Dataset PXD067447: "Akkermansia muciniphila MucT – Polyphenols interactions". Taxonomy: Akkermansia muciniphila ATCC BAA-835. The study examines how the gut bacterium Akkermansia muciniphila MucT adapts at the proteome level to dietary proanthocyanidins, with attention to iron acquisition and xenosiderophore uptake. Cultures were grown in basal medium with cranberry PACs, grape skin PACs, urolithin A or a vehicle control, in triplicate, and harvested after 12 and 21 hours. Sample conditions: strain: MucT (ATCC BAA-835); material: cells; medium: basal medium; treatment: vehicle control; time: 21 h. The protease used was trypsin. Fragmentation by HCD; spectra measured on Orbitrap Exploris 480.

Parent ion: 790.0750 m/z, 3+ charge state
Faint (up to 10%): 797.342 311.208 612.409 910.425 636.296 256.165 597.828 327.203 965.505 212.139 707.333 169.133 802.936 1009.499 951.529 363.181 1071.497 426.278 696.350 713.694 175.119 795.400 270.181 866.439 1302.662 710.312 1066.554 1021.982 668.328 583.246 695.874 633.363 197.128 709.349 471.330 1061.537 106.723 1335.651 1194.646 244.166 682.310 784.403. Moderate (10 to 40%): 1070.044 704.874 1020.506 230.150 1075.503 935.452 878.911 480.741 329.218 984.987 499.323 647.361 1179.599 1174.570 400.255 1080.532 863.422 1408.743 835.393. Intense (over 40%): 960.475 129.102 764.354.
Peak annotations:
1075.503  y11-NH3
1179.599  b11
965.505  b9
175.119  y1
795.400  b16-NH3++
270.181  b3
784.403  precursor-NH3+++
Likeliest peptide: VAVISHDDKVDPVGACVGM[Oxidation]RGAR, 60%